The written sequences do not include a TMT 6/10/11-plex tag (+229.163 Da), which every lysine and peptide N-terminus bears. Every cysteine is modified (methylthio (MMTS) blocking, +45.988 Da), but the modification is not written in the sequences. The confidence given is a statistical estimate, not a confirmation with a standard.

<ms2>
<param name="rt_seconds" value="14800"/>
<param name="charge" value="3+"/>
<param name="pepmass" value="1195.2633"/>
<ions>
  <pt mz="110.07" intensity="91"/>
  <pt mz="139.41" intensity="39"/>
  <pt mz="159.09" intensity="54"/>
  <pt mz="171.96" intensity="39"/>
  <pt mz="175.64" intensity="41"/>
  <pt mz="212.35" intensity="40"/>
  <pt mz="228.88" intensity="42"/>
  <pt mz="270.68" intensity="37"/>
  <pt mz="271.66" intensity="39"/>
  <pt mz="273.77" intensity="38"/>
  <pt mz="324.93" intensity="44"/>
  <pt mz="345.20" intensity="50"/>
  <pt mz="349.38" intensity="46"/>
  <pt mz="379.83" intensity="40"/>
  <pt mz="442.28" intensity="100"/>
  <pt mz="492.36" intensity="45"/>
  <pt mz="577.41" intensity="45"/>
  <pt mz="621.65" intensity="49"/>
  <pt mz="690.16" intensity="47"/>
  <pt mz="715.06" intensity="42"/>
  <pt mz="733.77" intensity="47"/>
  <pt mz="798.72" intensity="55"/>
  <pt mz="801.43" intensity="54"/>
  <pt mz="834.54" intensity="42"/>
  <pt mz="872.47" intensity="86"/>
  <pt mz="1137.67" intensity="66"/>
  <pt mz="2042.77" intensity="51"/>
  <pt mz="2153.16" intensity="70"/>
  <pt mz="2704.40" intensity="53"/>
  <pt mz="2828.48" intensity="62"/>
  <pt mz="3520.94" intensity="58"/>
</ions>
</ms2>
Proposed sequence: DTGANLAICQWGFDDEANHLLLQNNLPAVR (60%)
Precursor neutral mass: 3582.768 Da
Fragment matches: 110.07 immonium H, 159.09 immonium W, 345.20 b1, 442.28 y4, 801.43 b6, 872.47 b7, 1137.67 y10

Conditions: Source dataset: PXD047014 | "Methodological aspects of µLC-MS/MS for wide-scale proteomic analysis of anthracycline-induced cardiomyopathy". Origin (species): Oryctolagus cuniculus. Sample details: strain: New Zealand White; material: left ventricular myocardium; tmt channels: daunorubicin-treated and saline control, 3 animals each. The digest was prepared with trypsin. Mass spectrometer Q Exactive, fragmentation HCD.